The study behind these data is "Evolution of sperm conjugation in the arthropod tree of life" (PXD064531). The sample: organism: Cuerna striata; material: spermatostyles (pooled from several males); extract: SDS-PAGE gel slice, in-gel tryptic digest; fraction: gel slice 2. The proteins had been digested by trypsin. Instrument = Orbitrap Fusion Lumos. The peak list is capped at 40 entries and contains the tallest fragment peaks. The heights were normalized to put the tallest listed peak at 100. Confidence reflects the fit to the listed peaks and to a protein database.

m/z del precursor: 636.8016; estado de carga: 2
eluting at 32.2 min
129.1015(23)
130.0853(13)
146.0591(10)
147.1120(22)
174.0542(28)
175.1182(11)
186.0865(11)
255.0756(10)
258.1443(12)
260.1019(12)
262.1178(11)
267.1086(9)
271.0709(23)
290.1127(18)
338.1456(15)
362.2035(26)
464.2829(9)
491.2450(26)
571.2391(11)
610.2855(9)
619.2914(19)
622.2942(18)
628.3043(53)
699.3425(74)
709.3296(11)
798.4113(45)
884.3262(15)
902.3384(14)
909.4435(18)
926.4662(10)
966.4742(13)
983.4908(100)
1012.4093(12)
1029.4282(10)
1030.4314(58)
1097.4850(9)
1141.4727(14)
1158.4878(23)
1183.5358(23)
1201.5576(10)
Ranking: {"AW(+31.99)GQVAHESQK": "highly likely, 90%"}
Modified residues: dioxidation on W2
Monoisotopic mass: 1271.5895 Da
Error: -0.6 ppm
Intensity explained: 61%
Neutral mass: 1271.589 Da
Stretches of unproven order: S9-Q10
Fragment ions:
983.4908  y9
699.3425  y6
628.3043  y5
798.4113  y7
491.2450  y4
362.2035  y3
129.1015  y1-H2O
1183.5358  y10-H2O
147.1120  y1
909.4435  y8-NH3
290.1127  b2
338.1456  internal AHE
130.0853  y1-NH3
258.1443  y2-NH3
262.1178  a2
186.0865  internal GQ
1201.5576  y10
926.4662  y8
267.1086  internal HE